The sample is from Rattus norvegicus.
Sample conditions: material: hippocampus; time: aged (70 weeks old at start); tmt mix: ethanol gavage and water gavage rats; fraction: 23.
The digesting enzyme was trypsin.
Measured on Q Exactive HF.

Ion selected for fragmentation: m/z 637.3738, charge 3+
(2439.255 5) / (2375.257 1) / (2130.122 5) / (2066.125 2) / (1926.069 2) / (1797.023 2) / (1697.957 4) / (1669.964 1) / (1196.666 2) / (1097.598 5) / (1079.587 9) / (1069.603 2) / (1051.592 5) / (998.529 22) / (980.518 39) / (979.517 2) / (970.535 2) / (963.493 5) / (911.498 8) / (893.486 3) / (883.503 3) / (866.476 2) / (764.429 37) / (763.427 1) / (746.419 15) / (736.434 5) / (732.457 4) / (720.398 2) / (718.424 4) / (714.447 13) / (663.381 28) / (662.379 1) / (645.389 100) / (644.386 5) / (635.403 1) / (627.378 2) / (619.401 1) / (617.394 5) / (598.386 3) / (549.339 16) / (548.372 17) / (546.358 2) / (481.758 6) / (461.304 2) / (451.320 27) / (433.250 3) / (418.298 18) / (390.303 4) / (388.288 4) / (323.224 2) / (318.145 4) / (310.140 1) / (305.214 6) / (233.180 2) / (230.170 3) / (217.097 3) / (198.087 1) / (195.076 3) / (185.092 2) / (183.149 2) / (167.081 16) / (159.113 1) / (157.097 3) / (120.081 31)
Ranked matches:
1. [+304.2071]-IMNTFSVVPS[-18.0106]PK[+304.2071] (75%)
2. none of these (25%)
Annotation: immonium F 120.08, PS[-18.0106] internal 167.08, cleaved tag 305.21, a1 390.30, b1 418.30, y1 451.32, y2 548.37, b2 549.34, y3 617.39, b3 663.38, y4 714.45, a4 736.43, b4-H2O 746.42, b4 764.43, a5 883.50, b5-H2O 893.49, b5 911.50, a6 970.54, b6-H2O 980.52, b6 998.53, a7 1069.60, b7-H2O 1079.59, b7 1097.60, b8 1196.67